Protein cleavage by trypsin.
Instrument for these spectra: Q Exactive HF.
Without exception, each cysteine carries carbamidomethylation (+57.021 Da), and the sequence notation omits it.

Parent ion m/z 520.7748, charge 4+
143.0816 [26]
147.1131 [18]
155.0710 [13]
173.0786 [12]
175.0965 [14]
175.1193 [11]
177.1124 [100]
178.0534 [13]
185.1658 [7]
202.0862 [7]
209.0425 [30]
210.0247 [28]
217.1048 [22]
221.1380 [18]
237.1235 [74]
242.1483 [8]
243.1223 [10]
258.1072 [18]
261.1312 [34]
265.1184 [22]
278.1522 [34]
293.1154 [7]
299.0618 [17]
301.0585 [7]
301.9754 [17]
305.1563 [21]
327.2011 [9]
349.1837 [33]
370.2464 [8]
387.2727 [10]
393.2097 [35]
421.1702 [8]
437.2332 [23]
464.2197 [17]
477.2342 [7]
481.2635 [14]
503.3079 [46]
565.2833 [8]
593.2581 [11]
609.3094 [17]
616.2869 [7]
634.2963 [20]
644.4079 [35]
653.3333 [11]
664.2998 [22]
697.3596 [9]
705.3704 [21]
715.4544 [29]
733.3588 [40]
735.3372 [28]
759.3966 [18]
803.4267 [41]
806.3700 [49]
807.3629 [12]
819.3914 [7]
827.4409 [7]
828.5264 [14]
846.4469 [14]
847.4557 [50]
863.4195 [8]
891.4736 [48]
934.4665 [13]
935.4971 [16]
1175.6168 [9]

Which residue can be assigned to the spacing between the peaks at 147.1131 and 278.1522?
The gap amounts to 131.0391; the matching residue is methionine (M) at residue mass 131.0405.

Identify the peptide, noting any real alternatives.
AATYEQIKAAVKAAAEGEMK [firm]

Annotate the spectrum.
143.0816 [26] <b2>
147.1131 [18] <y1>
155.0710 [13] <?>
173.0786 [12] <?>
175.0965 [14] <?>
175.1193 [11] <?>
177.1124 [100] <?>
178.0534 [13] <?>
185.1658 [7] <?>
202.0862 [7] <?>
209.0425 [30] <?>
210.0247 [28] <?>
217.1048 [22] <?>
221.1380 [18] <?>
237.1235 [74] <?>
242.1483 [8] <?>
243.1223 [10] <?>
258.1072 [18] <?>
261.1312 [34] <y2-17>
265.1184 [22] <?>
278.1522 [34] <y2>
293.1154 [7] <?>
299.0618 [17] <?>
301.0585 [7] <?>
301.9754 [17] <?>
305.1563 [21] <?>
327.2011 [9] <?>
349.1837 [33] <?>
370.2464 [8] <?>
387.2727 [10] <?>
393.2097 [35] <?>
421.1702 [8] <?>
437.2332 [23] <?>
464.2197 [17] <y4>
477.2342 [7] <?>
481.2635 [14] <?>
503.3079 [46] <?>
565.2833 [8] <?>
593.2581 [11] <y5>
609.3094 [17] <?>
616.2869 [7] <?>
634.2963 [20] <?>
644.4079 [35] <?>
653.3333 [11] <?>
664.2998 [22] <b6>
697.3596 [9] <?>
705.3704 [21] <?>
715.4544 [29] <?>
733.3588 [40] <?>
735.3372 [28] <y7>
759.3966 [18] <?>
803.4267 [41] <?>
806.3700 [49] <y8>
807.3629 [12] <?>
819.3914 [7] <?>
827.4409 [7] <?>
828.5264 [14] <?>
846.4469 [14] <?>
847.4557 [50] <?>
863.4195 [8] <?>
891.4736 [48] <?>
934.4665 [13] <y9>
935.4971 [16] <?>
1175.6168 [9] <y12>